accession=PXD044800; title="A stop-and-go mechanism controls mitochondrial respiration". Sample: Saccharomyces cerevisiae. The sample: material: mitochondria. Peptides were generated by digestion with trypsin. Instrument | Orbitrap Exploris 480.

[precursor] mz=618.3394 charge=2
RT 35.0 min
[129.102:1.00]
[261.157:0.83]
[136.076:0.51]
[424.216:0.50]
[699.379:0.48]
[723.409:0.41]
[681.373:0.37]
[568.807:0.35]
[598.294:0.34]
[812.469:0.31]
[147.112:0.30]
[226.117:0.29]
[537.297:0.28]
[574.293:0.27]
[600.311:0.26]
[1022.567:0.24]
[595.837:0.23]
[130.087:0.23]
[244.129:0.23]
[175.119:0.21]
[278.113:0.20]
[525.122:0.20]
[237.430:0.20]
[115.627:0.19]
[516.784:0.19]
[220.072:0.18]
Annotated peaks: {"129.102": "y1-H2O", "261.157": "y2", "136.076": "immonium Y", "424.216": "y3", "699.379": "b6", "723.409": "y6", "681.373": "b6-H2O", "568.807": "y9++", "812.469": "b7", "147.112": "y1", "537.297": "y4", "600.311": "b5", "1022.567": "y8", "130.087": "y1-NH3", "244.129": "y2-NH3", "278.113": "YN internal"}
Top hit: VNNK[Carbamidomethyl]SVIYNK (more likely than not)